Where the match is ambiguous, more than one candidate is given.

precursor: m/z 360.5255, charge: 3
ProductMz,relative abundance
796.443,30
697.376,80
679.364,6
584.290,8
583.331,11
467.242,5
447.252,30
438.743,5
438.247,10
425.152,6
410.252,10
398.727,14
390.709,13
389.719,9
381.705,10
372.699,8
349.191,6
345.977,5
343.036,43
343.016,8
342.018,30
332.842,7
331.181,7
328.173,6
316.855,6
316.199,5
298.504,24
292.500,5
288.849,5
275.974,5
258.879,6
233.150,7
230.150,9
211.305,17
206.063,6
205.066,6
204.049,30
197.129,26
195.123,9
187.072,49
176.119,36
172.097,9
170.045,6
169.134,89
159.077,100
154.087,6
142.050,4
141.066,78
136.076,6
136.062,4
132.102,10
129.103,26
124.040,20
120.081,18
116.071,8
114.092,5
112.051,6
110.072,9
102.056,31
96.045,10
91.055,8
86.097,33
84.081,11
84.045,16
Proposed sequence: GEPVNGRHTL [very strong]
PTMs: none
Molecular formula: C45H74N16O15
Calculated mass: 1078.5520 Da
Precursor mass error: +2.5 ppm
Explained intensity: 43%
Backbone bonds with an ion: 6 of 9
From protein: Endothelin-converting enzyme 1 (ECE1, P42892)
Location: 656-665
Neutral mass: 1078.555 Da
Assignments: [(84.045, "immonium E-H2O"), (86.097, "immonium L/I"), (102.056, "immonium E"), (110.072, "immonium H"), (114.092, "y1-H2O"), (132.102, "y1"), (159.077, "a2"), (187.072, "b2"), (233.150, "y2"), (298.504, "y8 3+"), (328.173, "internal NGR"), (349.191, "y6 2+"), (389.719, "y7-H2O 2+"), (398.727, "y7 2+"), (438.247, "y8-H2O 2+"), (438.743, "y8-NH3 2+"), (447.252, "y8 2+"), (583.331, "y5"), (679.364, "y6-H2O"), (697.376, "y6"), (796.443, "y7")]

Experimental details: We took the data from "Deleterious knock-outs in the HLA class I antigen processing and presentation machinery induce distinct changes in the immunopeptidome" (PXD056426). Organism(s): Homo sapiens. Sample conditions: strain: HAP1; material: cultured cells; extract: HLA class I immunopeptides (W6/32 immunoprecipitation). Keep in mind that nobody digested this sample with a protease before measuring it. Tandem mass spectra were obtained on Q Exactive HF by means of HCD fragmentation.